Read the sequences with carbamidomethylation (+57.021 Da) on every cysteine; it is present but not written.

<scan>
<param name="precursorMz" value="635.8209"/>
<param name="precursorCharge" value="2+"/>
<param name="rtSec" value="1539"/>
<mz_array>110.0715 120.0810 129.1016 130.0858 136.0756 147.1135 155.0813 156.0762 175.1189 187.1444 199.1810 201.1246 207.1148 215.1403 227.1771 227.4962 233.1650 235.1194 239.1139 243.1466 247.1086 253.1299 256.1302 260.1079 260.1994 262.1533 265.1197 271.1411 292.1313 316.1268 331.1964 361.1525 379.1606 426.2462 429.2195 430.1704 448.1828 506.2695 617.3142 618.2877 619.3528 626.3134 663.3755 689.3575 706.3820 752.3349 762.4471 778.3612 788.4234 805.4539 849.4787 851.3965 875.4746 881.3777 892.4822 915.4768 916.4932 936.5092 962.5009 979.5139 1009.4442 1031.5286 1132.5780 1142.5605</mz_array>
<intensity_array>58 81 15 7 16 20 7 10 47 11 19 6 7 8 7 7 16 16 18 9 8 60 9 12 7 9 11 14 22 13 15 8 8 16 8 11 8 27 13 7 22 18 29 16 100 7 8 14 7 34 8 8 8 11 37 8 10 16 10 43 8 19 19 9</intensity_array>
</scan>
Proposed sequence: SGFSSVSLSR[+0.9840]SR, probability 90%
Modifications: citrullination on R10; Molecular formula: C52H87N17O20; Theoretical neutral mass: 1269.6313 Da; Error: -3.2 ppm; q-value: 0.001; Precursor neutral mass: 1269.627 Da
Matched peaks: imm. F at 120.08 | y1 at 175.12 | internal-SL at 201.12 | y2 at 262.15 | b3 at 292.13 | b4-H2O at 361.15 | b4 at 379.16 | b5-H2O at 448.18 | y4 at 506.27 | y5 at 619.35 | y6-NH3 at 689.36 | y6 at 706.38 | y7-NH3 at 788.42 | y7 at 805.45 | y8 at 892.48 | y9-NH3 at 962.50 | y9 at 979.51

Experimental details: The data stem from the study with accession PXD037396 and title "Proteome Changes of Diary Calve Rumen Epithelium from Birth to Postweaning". Source organism: Bos taurus. Conditions of this sample: strain: Holstein; material: rumen epithelium. Proteins were cut into peptides with trypsin. Recorded with HCD fragmentation (instrument: Q Exactive HF).